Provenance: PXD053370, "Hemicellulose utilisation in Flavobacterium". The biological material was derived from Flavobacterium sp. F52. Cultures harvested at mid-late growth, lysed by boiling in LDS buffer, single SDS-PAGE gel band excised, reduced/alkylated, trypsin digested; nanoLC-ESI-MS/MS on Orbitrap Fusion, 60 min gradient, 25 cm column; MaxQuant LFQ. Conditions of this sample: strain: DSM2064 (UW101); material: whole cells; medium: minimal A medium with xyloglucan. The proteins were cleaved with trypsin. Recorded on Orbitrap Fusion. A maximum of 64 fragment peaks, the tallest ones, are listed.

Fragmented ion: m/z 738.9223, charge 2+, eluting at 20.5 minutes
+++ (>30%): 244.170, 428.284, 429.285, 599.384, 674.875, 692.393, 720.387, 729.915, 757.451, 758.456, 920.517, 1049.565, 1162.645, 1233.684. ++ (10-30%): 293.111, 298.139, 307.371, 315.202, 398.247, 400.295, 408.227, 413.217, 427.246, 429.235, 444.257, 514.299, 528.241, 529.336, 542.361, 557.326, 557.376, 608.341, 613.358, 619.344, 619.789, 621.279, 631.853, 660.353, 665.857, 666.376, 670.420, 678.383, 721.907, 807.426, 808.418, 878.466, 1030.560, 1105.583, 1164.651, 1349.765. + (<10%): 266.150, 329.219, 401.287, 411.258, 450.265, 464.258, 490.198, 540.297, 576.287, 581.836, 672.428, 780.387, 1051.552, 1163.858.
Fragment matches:
  244.170 y2
  429.285 y4
  542.361 y5
  599.384 y6
  670.420 y7
  757.451 y8
  920.517 y9
  1049.565 y10
  1162.645 y11
  581.836 y11²⁺
  674.875 y13²⁺
  315.202 b3
  428.284 b4
  557.326 b5
  720.387 b6
  807.426 b7
  878.466 b8
  1105.583 b11
  1233.684 b12
  666.376 y13-NH3²⁺
  411.258 b4-NH3
  540.297 b5-NH3
  1030.560 b10-H2O
  608.341 b12-H2O²⁺
  529.336 a5
  692.393 a6
  729.915 precursor-H2O²⁺
  293.111 internal-EY
  429.235 internal-SVLE
Best hit: KSVLEYSAGLGKPK
Estimated confidence: confident
Could also be: n/a
Calculated monoisotopic mass: 1475.8348 Da
Error: -3.2 ppm
Intensity explained: 64%
Cleavages seen: 11 of 13
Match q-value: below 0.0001